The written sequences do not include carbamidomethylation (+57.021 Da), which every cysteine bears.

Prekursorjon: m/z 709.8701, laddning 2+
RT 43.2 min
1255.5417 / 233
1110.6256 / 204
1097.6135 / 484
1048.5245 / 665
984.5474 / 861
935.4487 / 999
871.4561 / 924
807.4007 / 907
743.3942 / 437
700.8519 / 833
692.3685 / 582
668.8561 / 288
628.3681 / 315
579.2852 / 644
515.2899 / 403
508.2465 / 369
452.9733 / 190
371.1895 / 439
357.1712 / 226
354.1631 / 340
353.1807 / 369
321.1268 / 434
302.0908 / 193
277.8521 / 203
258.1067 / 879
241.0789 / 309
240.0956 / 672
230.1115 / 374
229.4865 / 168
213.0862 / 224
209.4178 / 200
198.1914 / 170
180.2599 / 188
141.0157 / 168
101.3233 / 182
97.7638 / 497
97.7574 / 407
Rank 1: QEIIQDLASM(+15.99)VR - 0.99
Elemental formula: C59H103N17O21S
Theoretical neutral mass: 1417.7235 Da
Precursor mass error: +1.5 ppm
Backbone bonds with an ion: 7 of 11
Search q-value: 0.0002
Source protein: Protein argonaute-3 (AGO3, Q9H9G7)
Position in protein: 637-648
Species: Homo sapiens
Stretches of unproven order: Q1-E2, S9-R12
Fragment matches:
1255.5417 / 233 (n/a)
1110.6256 / 204 (n/a)
1097.6135 / 484 (y10-CH4SO)
1048.5245 / 665 (y9)
984.5474 / 861 (n/a)
935.4487 / 999 (y8)
871.4561 / 924 (y8-CH4SO)
807.4007 / 907 (y7)
743.3942 / 437 (y7-CH4SO)
700.8519 / 833 (prec-H2O++)
692.3685 / 582 (y6)
668.8561 / 288 (n/a)
628.3681 / 315 (y6-CH4SO)
579.2852 / 644 (y5)
515.2899 / 403 (y5-CH4SO)
508.2465 / 369 (y4)
452.9733 / 190 (n/a)
371.1895 / 439 (b3)
357.1712 / 226 (internal-IQD)
354.1631 / 340 (b3-NH3)
353.1807 / 369 (b3-H2O)
321.1268 / 434 (n/a)
302.0908 / 193 (n/a)
277.8521 / 203 (n/a)
258.1067 / 879 (b2)
241.0789 / 309 (b2-NH3)
240.0956 / 672 (b2-H2O)
230.1115 / 374 (a2)
229.4865 / 168 (n/a)
213.0862 / 224 (n/a)
209.4178 / 200 (n/a)
198.1914 / 170 (n/a)
180.2599 / 188 (n/a)
141.0157 / 168 (n/a)
101.3233 / 182 (n/a)
97.7638 / 497 (n/a)
97.7574 / 407 (n/a)

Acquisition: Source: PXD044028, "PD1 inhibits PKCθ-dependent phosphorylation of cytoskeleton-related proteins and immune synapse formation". The sample analysed here came from Homo sapiens. Recorded for this sample: material: primary CD4 T cells; extract: anti-PKCθ immunoprecipitation. Digest: trypsin.